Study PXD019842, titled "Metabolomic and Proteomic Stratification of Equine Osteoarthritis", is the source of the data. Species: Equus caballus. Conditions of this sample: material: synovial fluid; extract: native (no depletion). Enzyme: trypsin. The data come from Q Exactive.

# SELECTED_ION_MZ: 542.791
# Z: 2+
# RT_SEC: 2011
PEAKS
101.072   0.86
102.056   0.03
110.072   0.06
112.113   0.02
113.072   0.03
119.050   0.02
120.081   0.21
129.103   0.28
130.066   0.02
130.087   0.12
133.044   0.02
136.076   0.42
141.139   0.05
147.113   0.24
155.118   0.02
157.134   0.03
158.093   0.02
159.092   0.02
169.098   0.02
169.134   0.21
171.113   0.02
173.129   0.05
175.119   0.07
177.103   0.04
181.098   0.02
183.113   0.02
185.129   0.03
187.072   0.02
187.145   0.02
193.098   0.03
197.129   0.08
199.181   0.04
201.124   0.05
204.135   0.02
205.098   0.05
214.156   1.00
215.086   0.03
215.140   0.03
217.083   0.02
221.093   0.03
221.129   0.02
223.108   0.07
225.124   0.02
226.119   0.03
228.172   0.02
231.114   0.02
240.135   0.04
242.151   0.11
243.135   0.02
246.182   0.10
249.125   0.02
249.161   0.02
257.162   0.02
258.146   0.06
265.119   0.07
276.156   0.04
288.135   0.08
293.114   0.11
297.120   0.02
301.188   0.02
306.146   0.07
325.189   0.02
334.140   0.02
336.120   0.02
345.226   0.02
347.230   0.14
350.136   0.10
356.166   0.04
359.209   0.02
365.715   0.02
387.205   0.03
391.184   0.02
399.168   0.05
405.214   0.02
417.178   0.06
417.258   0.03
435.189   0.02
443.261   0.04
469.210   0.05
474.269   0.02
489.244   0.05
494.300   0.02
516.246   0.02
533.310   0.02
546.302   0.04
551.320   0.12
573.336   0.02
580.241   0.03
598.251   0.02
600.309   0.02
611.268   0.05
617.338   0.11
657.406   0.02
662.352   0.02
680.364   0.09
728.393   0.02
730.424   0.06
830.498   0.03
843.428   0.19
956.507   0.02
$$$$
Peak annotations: a1 (101.072) | immonium E (102.056) | immonium F (120.081) | y1-H2O (129.103) | y1-NH3 (130.087) | immonium Y (136.076) | y1 (147.113) | int TV-CO (173.129) | int GF-CO (177.103) | int TV-H2O (183.113) | int EG (187.072) | int TV (201.124) | int GF (205.098) | a2 (214.156) | int FT-CO (221.129) | y2-H2O (228.172) | int FT-H2O (231.114) | b2 (242.151) | y2 (246.182) | int FT (249.125) | int YE-CO (265.119) | int GFT-H2O (288.135) | int YE (293.114) | int GFT (306.146) | int EGF (334.140) | y3 (347.230) | int YEG (350.136) | b3-H2O (387.205) | b3 (405.214) | int EGFT (435.189) | y4 (494.300) | b4-H2O (516.246) | y5-H2O (533.310) | y5 (551.320) | y6-H2O (662.352) | y6 (680.364) | y7 (843.428) | y8 (956.507)
Top candidate: [+57.0215]-ALYEGFTVK, 0.85 or something unlisted, 0.15
Monoisotopic mass: 1083.5601 Da
Matched intensity: 69%
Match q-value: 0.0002
Protein match: Fibrinogen beta chain (FGB, F6PH38)
Position in protein: 358-366
Stretches of unproven order: none